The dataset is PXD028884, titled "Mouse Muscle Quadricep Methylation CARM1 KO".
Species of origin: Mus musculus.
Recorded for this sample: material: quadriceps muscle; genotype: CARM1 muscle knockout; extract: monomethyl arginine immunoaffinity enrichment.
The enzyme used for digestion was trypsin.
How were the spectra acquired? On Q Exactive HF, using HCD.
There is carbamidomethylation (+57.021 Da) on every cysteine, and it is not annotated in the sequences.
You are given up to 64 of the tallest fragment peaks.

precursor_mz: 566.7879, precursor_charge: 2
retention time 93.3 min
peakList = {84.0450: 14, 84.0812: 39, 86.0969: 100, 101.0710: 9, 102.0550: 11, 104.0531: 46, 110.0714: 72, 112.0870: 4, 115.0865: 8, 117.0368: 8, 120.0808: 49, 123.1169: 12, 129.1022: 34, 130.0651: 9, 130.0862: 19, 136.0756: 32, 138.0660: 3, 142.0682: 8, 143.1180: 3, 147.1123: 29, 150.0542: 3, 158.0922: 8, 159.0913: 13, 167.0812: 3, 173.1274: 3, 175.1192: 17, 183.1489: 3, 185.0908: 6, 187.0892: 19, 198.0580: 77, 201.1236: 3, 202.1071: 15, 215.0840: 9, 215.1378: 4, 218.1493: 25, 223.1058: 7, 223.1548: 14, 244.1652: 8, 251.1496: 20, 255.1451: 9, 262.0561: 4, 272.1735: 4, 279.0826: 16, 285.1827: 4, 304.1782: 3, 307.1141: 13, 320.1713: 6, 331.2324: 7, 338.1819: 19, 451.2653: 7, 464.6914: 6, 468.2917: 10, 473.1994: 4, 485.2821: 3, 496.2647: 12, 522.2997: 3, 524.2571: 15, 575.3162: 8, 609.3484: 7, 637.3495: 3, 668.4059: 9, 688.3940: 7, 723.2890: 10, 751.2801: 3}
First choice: MM(ox)WSLHIAK (confidence 65%) / M(ox)MWSLHIAK (confidence 35%)
These differ only in where the modification sits.
Taxon: Mus musculus
Fragment assignments, taking the likeliest candidate: y1 +K = 147.1123, y2 +A = 218.1493, y3 +I = 331.2324, y4 +H = 468.2917, y6 +SL = 668.4059, b2 +MM(ox) = 279.0826, y1-H2O = 129.1022, y1-NH3 = 130.0862, y2-NH3 = 201.1236, y4-NH3 = 451.2653, b2-CH4SO = 215.0840, int SLH-H2O = 320.1713, int SLH = 338.1819, int WSLH = 524.2571, immonium K-NH3 = 84.0812, immonium L/I = 86.0969, immonium M = 104.0531, immonium H = 110.0714, immonium W = 159.0913